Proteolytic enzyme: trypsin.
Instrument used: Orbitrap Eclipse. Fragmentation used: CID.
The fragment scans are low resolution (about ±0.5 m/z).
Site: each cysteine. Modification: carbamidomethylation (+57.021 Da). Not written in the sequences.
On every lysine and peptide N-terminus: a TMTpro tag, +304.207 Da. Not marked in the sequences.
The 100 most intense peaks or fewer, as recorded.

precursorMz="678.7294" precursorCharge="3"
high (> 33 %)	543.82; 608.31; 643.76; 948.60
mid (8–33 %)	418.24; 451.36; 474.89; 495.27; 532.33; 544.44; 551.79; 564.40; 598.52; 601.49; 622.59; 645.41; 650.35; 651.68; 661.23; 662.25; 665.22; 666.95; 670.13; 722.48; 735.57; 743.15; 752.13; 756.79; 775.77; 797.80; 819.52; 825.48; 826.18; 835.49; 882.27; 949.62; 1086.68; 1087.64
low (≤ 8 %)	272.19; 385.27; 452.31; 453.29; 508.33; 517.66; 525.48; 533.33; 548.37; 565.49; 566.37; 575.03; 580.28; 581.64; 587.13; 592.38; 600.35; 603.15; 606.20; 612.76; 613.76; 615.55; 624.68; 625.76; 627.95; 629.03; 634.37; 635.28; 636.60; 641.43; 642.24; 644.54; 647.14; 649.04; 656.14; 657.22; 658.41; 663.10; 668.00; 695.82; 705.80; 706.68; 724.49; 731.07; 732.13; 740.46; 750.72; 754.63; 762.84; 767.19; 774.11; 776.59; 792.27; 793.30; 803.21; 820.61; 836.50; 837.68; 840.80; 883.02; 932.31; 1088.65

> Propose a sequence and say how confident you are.
SLCGIIPGLSSIFLPR, very strong, 99%

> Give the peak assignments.
- 608.31: b9^2
- 948.60: b6
- 543.82: y10^2
- 882.27: b14^2
- 551.79: b8^2
- 1086.68: y10
- 743.15: b12-H2O^2
- 835.49: b5
- 825.48: b13^2
- 1087.64: y10 iso1
- 949.62: b6 iso1
- 645.41: y5
- 752.13: b12^2
- 532.33: y4
- 495.27: y9^2
- 665.22: b3
- 819.52: y7
- 722.48: b4
- 836.50: b5 iso1
- 272.19: y2
- 385.27: y3
- 820.61: y7 iso1

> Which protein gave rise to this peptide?
Zinc transporter 6 (SLC30A6, Q6NXT4), residues 182 to 197.

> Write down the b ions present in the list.
b3, b4, b5, b6, b8, b9, b12, b13 and b14.

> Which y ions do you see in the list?
y2, y3, y4, y5, y7, y9 and y10.

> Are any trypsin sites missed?
No missed sites.